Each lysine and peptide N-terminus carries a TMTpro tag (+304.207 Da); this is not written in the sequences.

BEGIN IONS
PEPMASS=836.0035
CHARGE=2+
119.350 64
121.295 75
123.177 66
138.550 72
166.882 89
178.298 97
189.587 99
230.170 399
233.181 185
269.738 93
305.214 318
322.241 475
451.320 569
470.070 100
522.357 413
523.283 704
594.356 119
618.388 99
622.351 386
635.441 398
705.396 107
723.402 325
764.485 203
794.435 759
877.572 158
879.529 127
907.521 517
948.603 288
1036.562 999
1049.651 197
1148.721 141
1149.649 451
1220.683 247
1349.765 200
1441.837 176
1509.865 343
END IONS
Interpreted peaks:
451.320 y1
522.357 y2
635.441 y3
764.485 y4
877.572 y5
948.603 y6
1049.651 y7
1148.721 y8
523.283 b1
622.351 b2
723.402 b3
794.435 b4
907.521 b5
1036.562 b6
1149.649 b7
1220.683 b8
705.396 b3-H2O
594.356 a2
879.529 a5
305.214 cleaved tag
Proposed peptide: W(diox)VTALELAK (prob. 90%)
Modifications: dioxidation on W1; Formula: C65[13C]14H129N13[15N]4O21; Theoretical neutral mass: 1669.9900 Da; Precursor mass error: +1.5 ppm; Explained intensity: 74%; Bonds covered: 8 of 8; Protein match: Oxysterol-binding protein 1 (Osbp, Q3B7Z2); Taxon: Mus musculus; Order taken from the database: none

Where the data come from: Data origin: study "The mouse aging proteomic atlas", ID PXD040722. Sample: Mus musculus. Conditions of this sample: strain: C57BL/6J; genotype: wild type; mixed in run: ages 6, 15, 24 and 30 months. The sample was digested using trypsin. The mass spectrometer was Orbitrap Fusion Lumos.